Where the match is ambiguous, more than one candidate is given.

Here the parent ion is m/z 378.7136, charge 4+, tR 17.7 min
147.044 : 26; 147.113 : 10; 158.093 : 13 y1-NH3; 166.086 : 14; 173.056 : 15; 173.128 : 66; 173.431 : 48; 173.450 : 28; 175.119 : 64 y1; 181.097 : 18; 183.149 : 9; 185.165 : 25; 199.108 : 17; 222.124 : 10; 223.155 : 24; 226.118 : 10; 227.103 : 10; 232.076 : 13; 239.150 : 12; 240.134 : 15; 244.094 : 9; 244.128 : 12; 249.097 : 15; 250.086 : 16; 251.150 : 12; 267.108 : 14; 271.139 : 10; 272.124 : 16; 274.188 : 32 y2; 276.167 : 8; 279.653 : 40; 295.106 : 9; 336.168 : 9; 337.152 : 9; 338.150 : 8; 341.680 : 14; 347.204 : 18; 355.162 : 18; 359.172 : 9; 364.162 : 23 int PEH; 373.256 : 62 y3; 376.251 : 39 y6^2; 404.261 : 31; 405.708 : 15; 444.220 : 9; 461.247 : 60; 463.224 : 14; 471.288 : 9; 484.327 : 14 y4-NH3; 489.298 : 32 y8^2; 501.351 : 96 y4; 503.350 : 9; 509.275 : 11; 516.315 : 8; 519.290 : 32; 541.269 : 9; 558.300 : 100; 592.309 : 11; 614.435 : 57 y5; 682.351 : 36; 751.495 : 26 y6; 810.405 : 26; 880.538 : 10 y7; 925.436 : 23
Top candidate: YQKDPEHIKVVR
Reliability: 0.99
Chemical formula: C68H110N20O19
Theoretical neutral mass: 1510.8256 Da
Intensity explained: 31%
Bond coverage: 8 of 11
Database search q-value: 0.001
Protein match: ATP-dependent RNA helicase CshA (CD630_07610, Q189V7)
Protein's organism: Clostridioides difficile
Neutral mass: 1510.825 Da
Residues the ladder does not order: Y1-D4

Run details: The analysed material came from Clostridioides difficile 630. Sample details: strain: 630; material: cell lysate; extract: RNA-bait pull-down eluate (streptavidin beads). Peptides were produced with trypsin as the protease. These are HCD spectra acquired on Orbitrap Fusion.